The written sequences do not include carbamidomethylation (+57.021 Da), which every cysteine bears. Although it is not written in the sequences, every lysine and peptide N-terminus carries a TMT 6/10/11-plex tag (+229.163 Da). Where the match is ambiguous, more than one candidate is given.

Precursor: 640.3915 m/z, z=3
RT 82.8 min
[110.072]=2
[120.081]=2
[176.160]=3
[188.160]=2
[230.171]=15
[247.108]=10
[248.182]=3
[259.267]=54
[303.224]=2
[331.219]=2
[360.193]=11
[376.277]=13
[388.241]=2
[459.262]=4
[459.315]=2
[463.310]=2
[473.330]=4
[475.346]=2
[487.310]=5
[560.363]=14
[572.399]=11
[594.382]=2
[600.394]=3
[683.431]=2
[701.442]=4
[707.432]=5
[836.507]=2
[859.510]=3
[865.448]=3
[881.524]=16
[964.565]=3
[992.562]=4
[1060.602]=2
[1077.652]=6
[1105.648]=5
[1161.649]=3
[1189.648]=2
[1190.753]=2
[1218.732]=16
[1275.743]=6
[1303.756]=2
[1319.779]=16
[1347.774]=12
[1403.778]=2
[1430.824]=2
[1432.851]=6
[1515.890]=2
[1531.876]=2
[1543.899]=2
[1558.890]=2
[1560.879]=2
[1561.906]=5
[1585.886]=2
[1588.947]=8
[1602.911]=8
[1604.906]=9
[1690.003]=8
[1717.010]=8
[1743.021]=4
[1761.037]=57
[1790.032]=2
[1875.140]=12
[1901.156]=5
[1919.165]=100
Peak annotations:
m/z 376.277: y1
m/z 475.346: y2
m/z 572.399: y3
m/z 836.507: y5
m/z 1218.732: y9
m/z 1319.779: y10
m/z 1588.947: y13
m/z 331.219: b1
m/z 388.241: b2
m/z 487.310: b3
m/z 600.394: b4
m/z 701.442: b5
m/z 1347.774: b11
m/z 1543.899: b13
m/z 683.431: b5-H2O
m/z 303.224: a1
m/z 459.315: a3
m/z 1919.165: precursor
m/z 230.171: tag ion
Suggested sequence: TGVITPTAILEPVK with a sodium ion in place of a proton (+21.982 Da); the site is not settled
Probability correct: 0.90
Source protein: DNA ligase (ligA, O31498) | Residues: 330-343 | Protein's organism: Bacillus subtilis

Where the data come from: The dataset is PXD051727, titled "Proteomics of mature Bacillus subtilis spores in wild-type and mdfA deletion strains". The sample originates from Bacillus subtilis PY79. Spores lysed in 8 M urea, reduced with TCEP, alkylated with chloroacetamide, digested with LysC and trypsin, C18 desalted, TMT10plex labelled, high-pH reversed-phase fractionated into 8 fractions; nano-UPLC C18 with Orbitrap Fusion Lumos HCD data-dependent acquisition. Recorded for this sample: strain: PY79; material: mature spores; extract: high pH reversed-phase peptide fraction; fraction: 6. Proteins were proteolysed with trypsin.